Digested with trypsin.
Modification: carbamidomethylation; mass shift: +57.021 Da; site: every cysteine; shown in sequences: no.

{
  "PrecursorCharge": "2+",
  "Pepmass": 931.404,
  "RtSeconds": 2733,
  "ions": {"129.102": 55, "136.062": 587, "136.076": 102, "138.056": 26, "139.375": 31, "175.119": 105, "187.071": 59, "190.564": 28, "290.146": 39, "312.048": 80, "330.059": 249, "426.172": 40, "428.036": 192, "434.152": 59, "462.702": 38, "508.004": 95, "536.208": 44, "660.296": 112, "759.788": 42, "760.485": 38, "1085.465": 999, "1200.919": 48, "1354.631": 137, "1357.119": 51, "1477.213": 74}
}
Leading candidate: DAEGYLQPPCAPGTDDR
Probability correct: 90%
Mods: only the fixed ones
Explained intensity: 42%
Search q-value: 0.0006
Neutral mass: 1860.793 Da
Matched peaks: imm Y 136.076, y1 175.119, b2 187.071, y2 290.146, y6 660.296, y10 1085.465